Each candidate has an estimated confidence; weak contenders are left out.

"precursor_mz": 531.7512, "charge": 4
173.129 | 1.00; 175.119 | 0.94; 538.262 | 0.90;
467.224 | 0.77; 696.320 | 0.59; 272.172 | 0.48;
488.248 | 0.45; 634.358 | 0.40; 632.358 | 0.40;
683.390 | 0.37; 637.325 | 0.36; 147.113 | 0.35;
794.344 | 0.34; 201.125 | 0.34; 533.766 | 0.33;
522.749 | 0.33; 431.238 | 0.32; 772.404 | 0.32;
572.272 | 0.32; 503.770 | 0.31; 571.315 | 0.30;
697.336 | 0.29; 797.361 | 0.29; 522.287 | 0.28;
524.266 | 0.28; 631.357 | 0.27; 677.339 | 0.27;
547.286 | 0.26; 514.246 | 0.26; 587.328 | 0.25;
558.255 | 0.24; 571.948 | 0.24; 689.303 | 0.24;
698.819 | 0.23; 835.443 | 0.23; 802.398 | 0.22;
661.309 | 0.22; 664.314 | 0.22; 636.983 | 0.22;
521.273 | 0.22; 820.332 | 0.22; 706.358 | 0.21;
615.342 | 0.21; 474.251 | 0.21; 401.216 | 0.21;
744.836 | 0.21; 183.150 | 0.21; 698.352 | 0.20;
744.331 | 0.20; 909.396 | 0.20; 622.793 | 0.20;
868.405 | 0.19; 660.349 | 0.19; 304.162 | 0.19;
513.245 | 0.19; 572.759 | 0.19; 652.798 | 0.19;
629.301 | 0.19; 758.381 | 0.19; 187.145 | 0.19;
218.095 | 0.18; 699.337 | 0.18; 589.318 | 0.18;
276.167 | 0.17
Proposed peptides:
1) (+57.02)-YC(+57.02)EKRDPHLAC(+57.02)VAYER (confidence 35%)
2) YC(+57.02)EK(+57.02)RDPHLAC(+57.02)VAYER (confidence 20%)
3) YC(+57.02)EKRDPH(+57.02)LAC(+57.02)VAYER (confidence 15%)
Localization is not certain.
Marked peaks, taking the likeliest candidate:
y1	175.119
y2	304.162
y3	467.224
y4	538.262
y5	637.325
b10++	664.314
b11++	744.331
b11++ isotope	744.836
y6	797.361
y7	868.405
b6	909.396

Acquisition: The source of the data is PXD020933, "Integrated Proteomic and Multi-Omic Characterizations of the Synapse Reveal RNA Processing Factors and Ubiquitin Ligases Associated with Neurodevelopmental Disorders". The study covers Homo sapiens and Mus musculus. Recorded for this sample: strain: hiPSC-derived induced neurons; material: induced neurons; time: 3 weeks; extract: postsynaptic density fraction. Proteins were cut into peptides with trypsin. Spectra were acquired by HCD fragmentation; the instrument was Q Exactive.